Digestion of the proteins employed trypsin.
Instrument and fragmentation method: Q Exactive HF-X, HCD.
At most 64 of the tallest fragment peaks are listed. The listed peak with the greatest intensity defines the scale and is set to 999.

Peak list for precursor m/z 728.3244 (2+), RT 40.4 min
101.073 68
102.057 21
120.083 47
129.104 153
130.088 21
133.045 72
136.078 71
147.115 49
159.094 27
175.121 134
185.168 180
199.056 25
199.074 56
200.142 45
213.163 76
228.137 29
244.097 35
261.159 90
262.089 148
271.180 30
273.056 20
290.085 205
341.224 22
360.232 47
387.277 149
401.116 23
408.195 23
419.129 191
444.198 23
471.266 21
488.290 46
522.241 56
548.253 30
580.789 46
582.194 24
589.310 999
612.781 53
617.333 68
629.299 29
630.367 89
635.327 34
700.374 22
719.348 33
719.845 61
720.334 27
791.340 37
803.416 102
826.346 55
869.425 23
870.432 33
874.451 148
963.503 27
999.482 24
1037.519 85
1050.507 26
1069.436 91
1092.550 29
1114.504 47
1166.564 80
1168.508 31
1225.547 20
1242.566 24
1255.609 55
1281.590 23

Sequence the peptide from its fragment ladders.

The neutral mass calculated from the precursor m/z 728.3244 and charge 2+ is 1454.634 Da.

The y ladder begins at 19.018 (water plus a proton) and is read from the C-terminus:
y1 147.115: +128.097 = K
y2 261.159: +114.044 = N
y3 360.232: +99.073 = V
y4 488.290: +128.058 = Q
y5 617.333: +129.043 = E
y6 803.416: +186.083 = W
y7 874.451: +71.035 = A
y8 1037.519: +163.068 = Y
y9 1166.564: +129.045 = E
MH+ minus the last y ion: 289.08 = a gap (could be C(+57.02) + E, in either order)

b fragments, read from the N-terminus, starting with one proton (1.007):
b2 290.085: +289.078 = a gap (could be C(+57.02) + E, in either order)
b3 419.129: +129.044 = E
b4 582.194: +163.065 = Y

The steps fix [gap 289.078]EYAWEQVNK, where a mass stands for residues that they leave open.

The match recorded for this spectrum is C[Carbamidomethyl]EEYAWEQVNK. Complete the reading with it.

- C[Carbamidomethyl]E: calculated 289.073, observed 289.078
The peptide's calculated mass is 1454.614 Da.

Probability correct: 99%
Ion assignments: y1 147.115, y2 261.159, y3 360.232, y4 488.290, y5 617.333, y6 803.416, y7 874.451, y8 1037.519, y9 1166.564, b2 290.085, b3 419.129, b4 582.194, y1-H2O 129.104, y1-NH3 130.088, y4-NH3 471.266, b3-H2O 401.116, a1 133.045, a2 262.089, Q immonium 101.073, E immonium 102.057, Y immonium 136.078, W immonium 159.094
Probable second peptide in the scan: YDFREDQDVIR [z=2] - y1 175.121, y3 387.277, y5 630.367, b6 826.346, b8 1069.436, b9 1168.508, b10 1281.590